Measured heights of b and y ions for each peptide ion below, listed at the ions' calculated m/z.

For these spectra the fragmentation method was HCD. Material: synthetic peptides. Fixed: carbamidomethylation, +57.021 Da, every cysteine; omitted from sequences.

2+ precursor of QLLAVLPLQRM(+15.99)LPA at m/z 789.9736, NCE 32
187.108|290 "y2"; 242.150|370 "b2"; 355.234|340 "b3"; 426.271|210 "b4"
471.266|80 "y8 2+"; 525.340|120 "b5"; 731.387|90 "y6"; 941.524|1000 "y8"
1054.608|440 "y9"; 1153.676|160 "y10"; 1224.713|250 "y11"; 1337.797|150 "y12"

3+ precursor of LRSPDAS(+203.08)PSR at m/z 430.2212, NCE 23
175.119|160 "y1"; 180.106|170 "y3 2+"; 270.192|160 "b2"; 285.156|40 "b5 2+"
320.674|100 "b6 2+"; 357.224|40 "b3"; 359.204|600 "y3"; 569.304|1000 "b5"
640.341|220 "b6"

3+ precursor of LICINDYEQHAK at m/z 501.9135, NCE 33
147.113|250 "y1"; 218.150|300 "y2"; 227.175|410 "b2"; 355.209|480 "y3"
387.206|280 "b3"; 388.190|60 "y6 2+"; 445.704|60 "y7 2+"; 483.267|280 "y4"
500.290|30 "b4"; 502.725|160 "y8 2+"; 559.267|140 "y9 2+"; 612.310|440 "y5"
614.333|20 "b5"; 639.283|470 "y10 2+"; 695.825|70 "y11 2+"; 729.360|40 "b6"
775.373|360 "y6"; 890.400|300 "y7"; 892.423|20 "b7"; 1004.443|1000 "y8"
1117.527|160 "y9"; 1277.558|20 "y10"

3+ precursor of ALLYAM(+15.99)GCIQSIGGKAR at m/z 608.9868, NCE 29
175.119|50 "y1"; 185.128|520 "b2"; 246.156|50 "y2"; 298.213|290 "b3"
301.193|20 "y6 2+"; 408.738|10 "y8 2+"; 431.272|30 "y4"; 461.276|40 "b4"
488.294|290 "y5"; 532.313|20 "b5"; 545.295|30 "y10 2+"; 573.806|280 "y11 2+"
601.378|70 "y6"; 647.324|350 "y12 2+"; 682.842|1000 "y13 2+"; 688.410|210 "y7"
764.374|940 "y14 2+"; 816.469|170 "y8"; 820.916|540 "y15 2+"; 877.458|20 "y16 2+"
896.400|10 "b8"; 929.553|70 "y9"; 1089.583|30 "y10"; 1146.605|120 "y11"

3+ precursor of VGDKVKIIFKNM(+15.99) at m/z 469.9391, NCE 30
157.097|120 "b2"; 166.053|120 "y1"; 280.096|280 "y2"; 334.675|80 "y5 2+"
370.737|170 "b7 2+"; 400.219|290 "b4"; 408.191|250 "y3"; 427.279|40 "b8 2+"
499.287|220 "b5"; 555.260|680 "y4"; 568.847|80 "y9 2+"; 626.360|120 "y10 2+"
627.382|150 "b6"; 654.871|1000 "y11 2+"; 668.344|470 "y5"; 740.466|170 "b7"
781.428|110 "y6"; 909.523|90 "y7"

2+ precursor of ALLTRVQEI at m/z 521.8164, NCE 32
132.102|110 "y1"; 185.128|350 "b2"; 261.145|20 "y2"; 298.213|30 "b3"
555.361|70 "b5"; 644.373|80 "y5"; 654.430|50 "b6"; 745.420|570 "y6"
782.488|180 "b7"; 858.504|1000 "y7"; 911.531|120 "b8"; 971.588|40 "y8"

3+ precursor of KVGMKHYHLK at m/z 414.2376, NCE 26
147.113|240 "y1"; 260.197|130 "y2"; 341.197|40 "b6 2+"; 349.193|210 "y5 2+"
397.256|120 "y3"; 413.240|60 "y6 2+"; 416.233|60 "b4"; 491.258|100 "b8 2+"
507.271|570 "y8 2+"; 544.328|70 "b5"; 547.800|200 "b9 2+"; 556.805|1000 "y9 2+"
560.319|250 "y4"; 697.378|210 "y5"; 825.473|50 "y6"

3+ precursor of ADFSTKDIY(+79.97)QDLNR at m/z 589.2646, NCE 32
175.119|180 "y1"; 187.071|490 "b2"; 289.162|240 "y2"; 323.169|20 "y5 2+"
334.140|80 "b3"; 402.246|580 "y3"; 501.226|40 "y7 2+"; 517.273|680 "y4"
622.787|480 "y9 2+"; 645.331|570 "y5"; 673.311|580 "y10 2+"; 716.827|1000 "y11 2+"
765.341|220 "b7"; 790.361|940 "y12 2+"; 847.875|370 "y13 2+"; 878.425|180 "b8"
888.361|700 "y6"; 1001.445|330 "y7"; 1116.472|830 "y8"; 1121.455|70 "b9"
1244.567|80 "y9"; 1345.615|30 "y10"

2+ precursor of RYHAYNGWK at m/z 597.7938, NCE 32
147.113|920 "y1"; 264.638|50 "b4 2+"; 320.172|120 "b2"; 333.192|290 "y2"
346.169|90 "b5 2+"; 390.214|210 "y3"; 403.191|300 "b6 2+"; 431.701|760 "b7 2+"
438.212|50 "y7 2+"; 457.231|270 "b3"; 504.257|150 "y4"; 519.743|70 "y8 2+"
524.741|140 "b8 2+"; 528.268|300 "b4"; 667.320|90 "y5"; 691.331|310 "b5"
738.357|120 "y6"; 805.374|350 "b6"; 862.395|1000 "b7"; 875.416|70 "y7"
1038.479|70 "y8"; 1048.475|500 "b8"

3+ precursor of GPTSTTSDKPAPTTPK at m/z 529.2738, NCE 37
147.113|140 "y1"; 155.081|390 "b2"; 244.166|1000 "y2"; 256.129|160 "b3"
272.160|60 "y5 2+"; 345.213|130 "y3"; 356.205|100 "y7 2+"; 420.253|70 "y8 2+"
521.282|50 "y10 2+"; 543.314|570 "y5"; 571.806|70 "y11 2+"; 614.351|170 "y6"
622.330|120 "y12 2+"; 665.846|160 "y13 2+"; 711.404|830 "y7"; 716.370|210 "y14 2+"
839.499|120 "y8"; 954.525|40 "y9"; 1041.557|160 "y10"; 1142.605|100 "y11"
1243.653|30 "y12"

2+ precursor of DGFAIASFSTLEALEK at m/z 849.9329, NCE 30
147.113|40 "y1"; 173.056|20 "b2"; 276.155|30 "y2"; 320.124|800 "b3"
389.239|70 "y3"; 391.161|1000 "b4"; 460.277|150 "y4"; 504.245|170 "b5"
575.282|90 "b6"; 589.319|120 "y5"; 662.314|30 "b7"; 702.403|60 "y6"
803.451|90 "y7"; 809.383|10 "b8"; 890.483|260 "y8"; 1037.551|210 "y9"
1124.583|510 "y10"; 1195.620|780 "y11"; 1308.705|180 "y12"; 1379.742|70 "y13"

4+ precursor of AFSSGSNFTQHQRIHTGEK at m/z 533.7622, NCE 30
147.113|176 "y1"; 219.113|561 "b2"; 306.145|55 "b3"; 333.177|55 "y3"
434.225|154 "y4"; 450.198|264 "b5"; 484.767|33 "y8 2+"; 553.297|209 "y9 2+"
561.617|121 "y14 3+"; 571.283|77 "y5"; 580.624|517 "y15 3+"; 609.635|692 "y16 3+"
617.326|231 "y10 2+"; 638.645|813 "y17 3+"; 667.850|747 "y11 2+"; 741.384|461 "y12 2+"
798.406|494 "y13 2+"; 841.922|396 "y14 2+"; 870.432|1000 "y15 2+"; 913.948|286 "y16 2+"

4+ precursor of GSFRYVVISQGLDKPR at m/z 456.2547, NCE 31
145.061|50 "b2"; 175.119|70 "y1"; 224.619|10 "b4 2+"; 272.172|200 "y2"
306.150|20 "b5 2+"; 314.692|20 "y5 2+"; 338.529|20 "y9 3+"; 343.203|100 "y6 2+"
355.685|70 "b6 2+"; 400.267|280 "y3"; 405.219|20 "b7 2+"; 407.233|130 "y7 2+"
448.230|210 "b4"; 450.749|1000 "y8 2+"; 507.291|680 "y9 2+"; 510.963|20 "y13 3+"
515.294|200 "y4"; 556.825|270 "y10 2+"; 559.986|130 "y14 3+"; 588.997|10 "y15 3+"
611.294|200 "b5"; 628.378|80 "y5"; 685.399|520 "y6"; 710.362|410 "b6"
809.430|180 "b7"; 813.458|100 "y7"; 900.490|280 "y8"; 1013.574|20 "y9"